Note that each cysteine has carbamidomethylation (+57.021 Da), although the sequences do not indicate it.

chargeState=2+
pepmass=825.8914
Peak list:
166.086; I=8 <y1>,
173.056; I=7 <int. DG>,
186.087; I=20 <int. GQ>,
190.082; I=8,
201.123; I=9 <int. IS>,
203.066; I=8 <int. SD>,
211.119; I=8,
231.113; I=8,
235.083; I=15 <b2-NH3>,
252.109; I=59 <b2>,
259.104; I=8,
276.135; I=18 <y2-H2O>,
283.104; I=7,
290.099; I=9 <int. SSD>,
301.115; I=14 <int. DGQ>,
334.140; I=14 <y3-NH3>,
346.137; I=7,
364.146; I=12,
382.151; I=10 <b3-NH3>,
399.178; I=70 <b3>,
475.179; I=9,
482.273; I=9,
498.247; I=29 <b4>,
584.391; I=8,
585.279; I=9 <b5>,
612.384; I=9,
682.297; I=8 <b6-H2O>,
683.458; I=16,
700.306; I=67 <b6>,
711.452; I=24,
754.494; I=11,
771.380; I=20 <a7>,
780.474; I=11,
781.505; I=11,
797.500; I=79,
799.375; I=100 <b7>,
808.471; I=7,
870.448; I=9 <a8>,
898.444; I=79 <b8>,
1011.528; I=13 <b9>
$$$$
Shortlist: {"NHFVSDVVISSDGQF": "99%"}
Mods: none
Chemical formula: C73H107N19O25
Monoisotopic mass: 1649.7686 Da
Mass error: -0.2 ppm
Cleavages seen: 9 of 14
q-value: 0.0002
Neutral mass: 1649.768 Da
Specificity: one end was not made by the enzyme
Stretches of unproven order: N1-H2, S10-Q14

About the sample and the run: This sample is of Caenorhabditis elegans origin. The study asks whether the disordered C-terminal domain of the synaptonemal complex protein SYP-4 carries phosphorylation sites that regulate meiotic crossovers in C. elegans. HA-tagged SYP-4 was immunoprecipitated from meiotic nuclei of synchronised young adults (three biological replicates; two trypsin-digested, one chymotrypsin-digested) and analysed for phosphosites. There are no treatment or genotype comparisons. Sample details: strain: syp-4::ha(ie29); gfp::cosa-1(meIs8); genotype: HA-tagged SYP-4, GFP-tagged COSA-1; material: meiotic nuclei from germline; time: young adult (48 hours after L1); medium: peptone-enriched nematode growth medium with E. coli OP50; treatment: bait: anti-HA antibody (SYP-4::HA); extract: anti-HA immunoprecipitation, in-gel digestion. The peptides come from proteins digested with chymotrypsin.